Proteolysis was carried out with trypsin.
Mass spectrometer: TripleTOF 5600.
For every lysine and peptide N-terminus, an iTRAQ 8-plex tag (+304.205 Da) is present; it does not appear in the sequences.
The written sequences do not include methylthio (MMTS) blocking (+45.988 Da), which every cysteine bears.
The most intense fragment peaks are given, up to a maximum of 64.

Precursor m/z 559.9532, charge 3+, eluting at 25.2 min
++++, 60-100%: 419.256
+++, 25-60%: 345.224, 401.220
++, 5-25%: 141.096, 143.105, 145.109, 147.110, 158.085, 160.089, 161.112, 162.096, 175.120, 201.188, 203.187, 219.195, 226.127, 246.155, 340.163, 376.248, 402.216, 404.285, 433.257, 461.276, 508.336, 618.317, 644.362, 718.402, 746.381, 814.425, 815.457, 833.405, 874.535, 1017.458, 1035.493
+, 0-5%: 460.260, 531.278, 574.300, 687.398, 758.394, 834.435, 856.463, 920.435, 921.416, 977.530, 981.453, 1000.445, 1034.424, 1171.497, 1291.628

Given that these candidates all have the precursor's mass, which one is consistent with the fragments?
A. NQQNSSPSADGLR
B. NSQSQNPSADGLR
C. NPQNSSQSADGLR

Option C: NPQNSSQSADGLR. Tally of matched b and y ions: 6 for A, 6 for B and 10 for C.

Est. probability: 99%
Labelled peaks: y1 at 175.120, y3 at 345.224, y4 at 460.260, y5 at 531.278, y6 at 618.317, y7 at 746.381, y8 at 833.405, y9 at 920.435, b1 at 419.256, b3 at 644.362, y10-NH3 at 1017.458, int(PQN) at 340.163